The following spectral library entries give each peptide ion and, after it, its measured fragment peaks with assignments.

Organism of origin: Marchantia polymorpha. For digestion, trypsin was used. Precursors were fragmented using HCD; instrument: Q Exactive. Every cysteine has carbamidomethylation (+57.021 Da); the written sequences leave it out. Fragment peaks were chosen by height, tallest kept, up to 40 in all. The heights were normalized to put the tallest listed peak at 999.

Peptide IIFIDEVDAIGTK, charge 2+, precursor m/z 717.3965
120.081 590 "imm. F"
129.103 265 "y1-18"
136.076 242
143.118 89
147.113 100 "y1"
173.129 97
183.150 171
185.166 132
199.181 999 "a2"
201.124 85
213.088 102
213.160 671
217.136 179
227.176 695 "b2"
233.165 400
243.135 227
245.132 185
261.091 350
261.164 90
305.183 126 "y3"
326.173 89
326.245 532
360.159 105
374.175 121
374.245 130 "b3"
392.185 214
457.287 77
473.244 125
489.301 99 "y5"
502.251 99
586.326 90 "y6-18"
604.325 103 "y6"
636.387 79
703.400 82 "y7"
832.432 133 "y8"
947.468 435 "y9"
1060.559 224 "y10"
1061.542 119
1207.626 375 "y11"
1208.610 145
Confidence in the match: firm